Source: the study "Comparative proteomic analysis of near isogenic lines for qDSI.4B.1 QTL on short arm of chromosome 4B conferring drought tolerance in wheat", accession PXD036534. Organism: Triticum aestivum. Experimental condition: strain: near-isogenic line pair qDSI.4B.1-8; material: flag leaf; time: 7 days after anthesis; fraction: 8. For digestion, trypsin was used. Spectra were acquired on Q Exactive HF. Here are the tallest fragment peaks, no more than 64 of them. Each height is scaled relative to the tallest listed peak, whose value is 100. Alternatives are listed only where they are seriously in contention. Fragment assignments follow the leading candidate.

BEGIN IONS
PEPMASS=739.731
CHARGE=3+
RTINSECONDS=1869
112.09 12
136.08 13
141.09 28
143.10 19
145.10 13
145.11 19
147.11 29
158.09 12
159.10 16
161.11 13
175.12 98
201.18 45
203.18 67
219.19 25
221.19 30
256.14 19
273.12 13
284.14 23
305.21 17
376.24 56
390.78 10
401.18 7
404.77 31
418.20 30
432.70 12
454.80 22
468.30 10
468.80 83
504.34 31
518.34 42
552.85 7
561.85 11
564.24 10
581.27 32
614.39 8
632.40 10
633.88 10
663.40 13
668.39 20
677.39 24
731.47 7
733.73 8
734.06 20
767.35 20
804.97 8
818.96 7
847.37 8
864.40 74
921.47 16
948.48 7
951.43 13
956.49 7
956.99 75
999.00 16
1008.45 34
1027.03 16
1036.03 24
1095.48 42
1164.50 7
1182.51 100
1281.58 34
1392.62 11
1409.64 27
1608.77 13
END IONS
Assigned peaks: y1 (175.12), y4 (418.20), y5 (581.27), y6 (767.35), y7 (864.40), y7++ (432.70), y8 (951.43), y9 (1008.45), y10 (1095.48), y11 (1182.51), y12 (1281.58), y13 (1409.64), y14++ (921.47), b1 (376.24), b2++ (404.77), b3++ (468.80), b4++ (518.34), b5++ (561.85), b7++ (633.88), b8++ (677.39), b10++ (818.96), y1-NH3 (158.09), y2-NH3 (273.12), y4-NH3 (401.18), y5-NH3 (564.24), y7-NH3 (847.37), y11-H2O (1164.50), y13-NH3 (1392.62), b5-H2O++ (552.85), b8-H2O++ (668.39), p-H2O+++ (733.73), p-NH3+++ (734.06), int PW-CO (256.14), int PW (284.14), R-NH3 immonium (112.09), Y immonium (136.08)
Top hit: [+304.2054]-AK[+304.2054]QVSSGSPWYGADR - 99%
Mods: an iTRAQ 8-plex tag on the N-terminus and an iTRAQ 8-plex tag on K2
Formula: C84[13C]14H153N27[15N]2O29
Matched intensity: 62%
Cleavages seen: 12 of 14
Observed mass: 2216.171 Da
Stretches of unproven order: G12-D14